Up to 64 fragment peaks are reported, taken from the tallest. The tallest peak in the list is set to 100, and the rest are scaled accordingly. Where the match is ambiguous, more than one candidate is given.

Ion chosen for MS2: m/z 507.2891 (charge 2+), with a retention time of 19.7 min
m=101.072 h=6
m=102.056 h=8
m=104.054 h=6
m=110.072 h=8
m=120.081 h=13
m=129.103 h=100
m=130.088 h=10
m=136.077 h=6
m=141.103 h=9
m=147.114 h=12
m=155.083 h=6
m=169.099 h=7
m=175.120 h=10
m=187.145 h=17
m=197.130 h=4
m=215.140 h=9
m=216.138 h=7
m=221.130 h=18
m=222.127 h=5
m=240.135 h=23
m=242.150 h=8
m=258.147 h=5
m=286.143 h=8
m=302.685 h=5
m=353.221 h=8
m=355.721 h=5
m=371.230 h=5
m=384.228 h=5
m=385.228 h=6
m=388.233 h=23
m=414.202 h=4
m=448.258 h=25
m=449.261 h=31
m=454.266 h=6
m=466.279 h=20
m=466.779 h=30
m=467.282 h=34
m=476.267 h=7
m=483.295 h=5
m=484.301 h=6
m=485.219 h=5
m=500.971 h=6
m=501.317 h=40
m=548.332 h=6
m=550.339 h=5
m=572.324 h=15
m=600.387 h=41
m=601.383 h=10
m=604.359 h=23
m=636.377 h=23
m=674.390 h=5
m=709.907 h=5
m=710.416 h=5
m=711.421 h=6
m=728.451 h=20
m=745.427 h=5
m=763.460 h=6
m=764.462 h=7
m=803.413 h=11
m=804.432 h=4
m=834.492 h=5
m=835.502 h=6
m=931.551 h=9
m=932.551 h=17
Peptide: GDLQVIGGVR
Confidence: 0.90
Modified residues: none
Formula: C43H76N14O14
Precursor error: -2.9 ppm
Explained intensity: 20%
Bonds covered: 5 of 9
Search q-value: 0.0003
Protein: Threonylcarbamoyl-AMP synthase (DEACI_0371, A0A8S0WL05)
Measured neutral mass: 1012.564 Da
What each peak is: 175.120 [y1], 388.233 [y4], 501.317 [y5], 600.387 [y6], 728.451 [y7], 286.143 [b3], 414.202 [b4], 711.421 [y7-17], 258.147 [a3], 101.072 [immonium Q]

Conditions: The analysed material came from Acididesulfobacillus acetoxydans. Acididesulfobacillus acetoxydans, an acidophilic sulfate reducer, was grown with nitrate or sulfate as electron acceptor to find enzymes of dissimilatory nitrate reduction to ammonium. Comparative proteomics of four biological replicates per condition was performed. The enzyme used for digestion was trypsin. Spectra from Orbitrap Exploris 480, fragmentation method HCD.